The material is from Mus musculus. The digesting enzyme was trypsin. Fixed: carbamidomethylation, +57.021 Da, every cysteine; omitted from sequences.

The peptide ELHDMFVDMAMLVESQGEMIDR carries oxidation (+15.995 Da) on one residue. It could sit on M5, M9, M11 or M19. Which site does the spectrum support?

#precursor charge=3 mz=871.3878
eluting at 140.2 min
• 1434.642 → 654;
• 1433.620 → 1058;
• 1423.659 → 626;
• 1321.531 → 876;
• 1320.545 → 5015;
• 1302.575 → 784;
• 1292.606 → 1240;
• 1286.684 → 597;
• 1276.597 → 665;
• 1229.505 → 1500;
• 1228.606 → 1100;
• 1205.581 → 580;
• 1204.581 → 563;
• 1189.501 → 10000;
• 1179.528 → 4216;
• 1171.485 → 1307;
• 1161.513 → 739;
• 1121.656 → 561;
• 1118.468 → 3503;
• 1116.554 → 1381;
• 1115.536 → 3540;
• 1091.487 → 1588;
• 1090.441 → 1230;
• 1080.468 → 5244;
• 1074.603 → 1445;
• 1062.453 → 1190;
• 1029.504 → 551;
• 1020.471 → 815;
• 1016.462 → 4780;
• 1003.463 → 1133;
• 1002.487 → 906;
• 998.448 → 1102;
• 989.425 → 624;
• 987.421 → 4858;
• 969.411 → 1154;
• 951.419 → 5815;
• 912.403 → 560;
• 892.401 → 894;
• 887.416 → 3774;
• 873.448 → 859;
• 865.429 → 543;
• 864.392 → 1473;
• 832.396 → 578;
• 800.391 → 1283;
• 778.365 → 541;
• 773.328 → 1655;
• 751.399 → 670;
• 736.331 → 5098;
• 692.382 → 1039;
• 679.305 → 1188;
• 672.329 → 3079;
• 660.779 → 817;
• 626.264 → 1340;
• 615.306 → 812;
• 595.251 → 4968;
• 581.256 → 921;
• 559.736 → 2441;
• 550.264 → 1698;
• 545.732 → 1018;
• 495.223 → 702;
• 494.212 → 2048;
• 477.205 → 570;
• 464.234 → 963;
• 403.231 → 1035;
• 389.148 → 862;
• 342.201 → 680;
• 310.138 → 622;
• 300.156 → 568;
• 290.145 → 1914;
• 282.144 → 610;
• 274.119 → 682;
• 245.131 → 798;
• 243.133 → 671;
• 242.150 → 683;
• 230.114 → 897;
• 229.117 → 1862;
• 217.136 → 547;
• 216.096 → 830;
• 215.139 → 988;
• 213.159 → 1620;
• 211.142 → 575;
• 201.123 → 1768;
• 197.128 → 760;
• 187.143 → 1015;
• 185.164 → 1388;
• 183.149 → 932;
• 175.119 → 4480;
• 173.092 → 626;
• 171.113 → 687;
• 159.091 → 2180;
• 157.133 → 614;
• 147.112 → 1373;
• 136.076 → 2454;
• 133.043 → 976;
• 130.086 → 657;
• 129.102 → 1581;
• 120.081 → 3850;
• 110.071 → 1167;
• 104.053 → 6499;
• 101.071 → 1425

Evidence: y6 at 736.331, y8 at 951.419 and y9 at 1080.468. Fits M19. Does not fit M11. When tested against y8 at 951.419, y9 at 1080.468 and b10 at 1189.501, the placement at M19 holds and the placement at M9 does not. The fragment evidence, y8 at 951.419, y9 at 1080.468 and b10 at 1189.501, agrees with M19 but not with M5. The modification is placed on M19, which gives ELHDMFVDMAMLVESQGEM[Oxidation]IDR.

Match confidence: 99%
Peaks accounted for:
101.07: imm(Q)
104.05: imm(M)
110.07: imm(H)
120.08: imm(F)
175.12: y1
185.16: internal-LV-CO
201.12: internal-VE-CO
213.16: internal-LV
215.14: a2
216.10: internal-SQ
217.14: internal-ML-CO
229.12: internal-VE
243.13: b2
245.13: internal-ML
290.15: y2
342.20: internal-LVE
403.23: y3
477.21: b4-H2O
494.21: b8²⁺
495.22: b4
550.26: y4
559.74: b9²⁺
581.26: y10-H2O²⁺
595.25: b10²⁺
615.31: y5-CH4SO
626.26: b5
660.78: b11²⁺
672.33: y6-CH4SO
679.31: y5
736.33: y6
773.33: b6
800.39: y7-CH4SO
864.39: y7
887.42: y8-CH4SO
951.42: y8
969.41: b8-H2O
987.42: b8
1016.46: y9-CH4SO
1062.45: y9-H2O
1080.47: y9
1115.54: y10-CH4SO
1118.47: b9
1161.51: y10-H2O
1171.49: b10-H2O
1179.53: y10
1189.50: b10
1292.61: y11
1320.55: b11
1423.66: y12
1433.62: b12